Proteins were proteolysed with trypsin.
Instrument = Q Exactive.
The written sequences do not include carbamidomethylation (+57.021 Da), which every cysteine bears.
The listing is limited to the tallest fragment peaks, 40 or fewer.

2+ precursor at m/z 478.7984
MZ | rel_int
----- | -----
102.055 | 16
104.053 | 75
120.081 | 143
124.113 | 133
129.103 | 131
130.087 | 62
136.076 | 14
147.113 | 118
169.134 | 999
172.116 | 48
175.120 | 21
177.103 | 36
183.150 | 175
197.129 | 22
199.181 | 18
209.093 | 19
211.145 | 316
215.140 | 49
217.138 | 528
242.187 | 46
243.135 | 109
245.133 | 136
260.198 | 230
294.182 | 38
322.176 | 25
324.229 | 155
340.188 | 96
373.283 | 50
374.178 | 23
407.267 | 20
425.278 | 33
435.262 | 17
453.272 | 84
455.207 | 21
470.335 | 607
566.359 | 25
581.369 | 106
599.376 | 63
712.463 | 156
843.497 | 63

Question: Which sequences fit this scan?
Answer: LMIEPLLK [very strong]

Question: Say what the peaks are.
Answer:
470.34,y4
217.14,a2
211.15,int PL
260.20,y2
183.15,int PL-CO
712.46,y6
324.23,int PLL
245.13,b2
129.10,y1-H2O
147.11,y1
243.14,int IE
581.37,y5-H2O
340.19,int IEP
453.27,int IEPL
104.05,imm M
599.38,y5
843.50,y7
130.09,y1-NH3
373.28,y3
215.14,int IE-CO
242.19,y2-H2O
322.18,int IEP-H2O
374.18,int MIE
102.06,imm E